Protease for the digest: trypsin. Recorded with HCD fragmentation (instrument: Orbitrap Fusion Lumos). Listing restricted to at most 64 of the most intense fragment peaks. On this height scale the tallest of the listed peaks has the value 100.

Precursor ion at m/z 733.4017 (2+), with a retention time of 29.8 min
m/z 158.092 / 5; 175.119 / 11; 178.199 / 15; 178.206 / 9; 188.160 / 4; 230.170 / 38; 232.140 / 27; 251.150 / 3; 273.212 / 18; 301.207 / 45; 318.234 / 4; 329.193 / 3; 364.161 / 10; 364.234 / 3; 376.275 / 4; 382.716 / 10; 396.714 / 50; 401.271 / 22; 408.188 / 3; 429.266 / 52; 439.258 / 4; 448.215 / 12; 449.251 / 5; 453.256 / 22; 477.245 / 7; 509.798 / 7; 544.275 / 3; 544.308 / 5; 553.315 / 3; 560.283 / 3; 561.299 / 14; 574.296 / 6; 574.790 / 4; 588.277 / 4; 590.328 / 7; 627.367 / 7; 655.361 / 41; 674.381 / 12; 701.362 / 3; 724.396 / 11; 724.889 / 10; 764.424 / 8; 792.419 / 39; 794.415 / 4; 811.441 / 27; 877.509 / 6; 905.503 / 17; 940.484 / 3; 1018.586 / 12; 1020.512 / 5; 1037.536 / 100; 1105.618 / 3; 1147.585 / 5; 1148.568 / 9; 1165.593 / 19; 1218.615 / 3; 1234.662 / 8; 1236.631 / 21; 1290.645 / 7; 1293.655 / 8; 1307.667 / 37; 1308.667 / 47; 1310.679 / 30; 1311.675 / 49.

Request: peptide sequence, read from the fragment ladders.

Precursor record: m/z 733.4017 | charge 2+ | neutral mass 1464.789 Da.

Beginning at water plus a proton (19.018), read the y ions from the C-terminus:
y1 175.119: +156.101 = R
y2 232.140: +57.021 = G
y4 448.215: +216.075 = tentatively D + T, or E + S, order unknown
y5 561.299: +113.084 = L/I
y6 674.381: +113.082 = L/I
y7 811.441: +137.060 = H
y8 940.484: +129.043 = E
y9 1037.536: +97.052 = P
y10 1165.593: +128.057 = Q
The gap from the last y ion to the whole peptide (MH+) is 300.20, which corresponds to A with the terminal +229.16

b series, read from the N-terminus, beginning at a proton (1.007):
b1 301.207: +300.200 = A with the terminal +229.16
b2 429.266: +128.059 = Q
b4 655.361: +226.095 = tentatively E + P, order unknown
b5 792.419: +137.058 = H
b6 905.503: +113.084 = L/I
b7 1018.586: +113.083 = L/I
b8 1105.618: +87.032 = S
b9 1234.662: +129.044 = E
(MH+ - H2O) less the final b ion: 213.12 = tentatively G + R, or N + V, order unknown

The spectrum matches [TMT6plex]-AQPEHIISEGR, whose calculated mass is 1464.789 Da. Note that the steps do not separate L from I.

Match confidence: 99%
Peak annotations:
  158.092 y1-NH3
  175.119 y1
  230.170 tag ion
  232.140 y2
  251.150 int. HI
  273.212 a1
  301.207 b1
  364.161 int. PEH
  364.234 int. HII
  396.714 b5(2+)
  401.271 a2
  429.266 b2
  448.215 y4
  453.256 b6(2+)
  477.245 int. PEHI
  509.798 b7(2+)
  544.275 y5-NH3
  544.308 b8-H2O(2+)
  553.315 b8(2+)
  561.299 y5
  574.296 y10-H2O(2+)
  574.790 y10-NH3(2+)
  590.328 int. PEHII
  627.367 a4
  655.361 b4
  674.381 y6
  724.396 p-H2O(2+)
  724.889 p-NH3(2+)
  764.424 a5
  792.419 b5
  794.415 y7-NH3
  811.441 y7
  877.509 a6
  905.503 b6
  940.484 y8
  1018.586 b7
  1020.512 y9-NH3
  1037.536 y9
  1105.618 b8
  1147.585 y10-H2O
  1148.568 y10-NH3
  1165.593 y10
  1234.662 b9